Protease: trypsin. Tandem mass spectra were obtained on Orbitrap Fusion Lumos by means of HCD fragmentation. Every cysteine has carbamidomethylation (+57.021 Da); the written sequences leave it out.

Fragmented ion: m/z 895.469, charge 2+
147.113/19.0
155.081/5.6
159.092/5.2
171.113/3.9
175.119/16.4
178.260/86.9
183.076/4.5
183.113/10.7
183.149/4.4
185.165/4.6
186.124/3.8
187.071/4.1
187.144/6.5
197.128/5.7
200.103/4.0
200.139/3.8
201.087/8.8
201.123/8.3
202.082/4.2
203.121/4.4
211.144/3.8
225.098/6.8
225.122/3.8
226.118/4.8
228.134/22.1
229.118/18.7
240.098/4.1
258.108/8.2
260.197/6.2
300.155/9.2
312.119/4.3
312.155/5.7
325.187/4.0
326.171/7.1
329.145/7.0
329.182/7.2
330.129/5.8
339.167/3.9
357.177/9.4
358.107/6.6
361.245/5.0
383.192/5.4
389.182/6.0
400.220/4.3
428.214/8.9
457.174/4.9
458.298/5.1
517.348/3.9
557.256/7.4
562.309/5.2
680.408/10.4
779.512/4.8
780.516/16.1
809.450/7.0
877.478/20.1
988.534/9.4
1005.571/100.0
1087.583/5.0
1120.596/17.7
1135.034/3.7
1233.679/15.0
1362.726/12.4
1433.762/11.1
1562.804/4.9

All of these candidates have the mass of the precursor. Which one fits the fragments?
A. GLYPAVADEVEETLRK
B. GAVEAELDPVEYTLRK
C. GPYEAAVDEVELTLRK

B
Per candidate, the matched b and y ions number 3 for A, 14 for B and 3 for C.

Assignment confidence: 0.99
Ions assigned: 147.113 y1; 171.113 int AV; 183.076 int EA-18; 197.128 int PV; 200.139 a3; 201.087 int EA; 201.123 int VE-28; 228.134 b3; 229.118 int VE; 300.155 int AVE; 312.119 int EAE-18; 312.155 int DPV; 326.171 int LDP; 329.182 a4; 330.129 int EAE; 339.167 b4-18; 357.177 b4; 400.220 a5; 428.214 b5; 517.348 y4; 557.256 b6; 680.408 y5; 809.450 y6; 1005.571 y8; 1120.596 y9; 1233.679 y10; 1362.726 y11; 1433.762 y12; 1562.804 y13